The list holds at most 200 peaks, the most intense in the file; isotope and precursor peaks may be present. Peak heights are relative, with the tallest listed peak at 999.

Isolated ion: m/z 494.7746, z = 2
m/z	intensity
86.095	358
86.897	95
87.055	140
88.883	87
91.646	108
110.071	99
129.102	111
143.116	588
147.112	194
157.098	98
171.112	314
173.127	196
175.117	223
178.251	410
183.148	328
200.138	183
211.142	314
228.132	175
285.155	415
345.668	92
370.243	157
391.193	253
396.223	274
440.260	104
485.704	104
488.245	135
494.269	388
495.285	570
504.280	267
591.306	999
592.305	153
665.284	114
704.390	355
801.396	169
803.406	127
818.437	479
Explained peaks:
m/z 175.117: y1
m/z 391.193: y3
m/z 504.280: y4
m/z 591.306: y5
m/z 704.390: y6
m/z 818.437: y7
m/z 171.112: b2
m/z 285.155: b3
m/z 801.396: y7-NH3
m/z 143.116: a2
m/z 200.138: internal LN-CO
m/z 228.132: internal LN
m/z 86.095: immonium L/I
m/z 87.055: immonium N
m/z 592.305: y5 iso1
First choice: GLNLSISER
Assignment confidence: 0.99
Modified residues: none; Elemental formula: C41H73N13O15; Error: -0.3 ppm; Share of listed intensity explained: 55%; Cleavages seen: 6 of 8; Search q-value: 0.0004; Neutral mass: 987.535 Da; Peptide ends: one end was not made by the enzyme; Order taken from the database: G1-L2, S7-E8

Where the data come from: Protein digestion was performed with trypsin. Frag. method: HCD.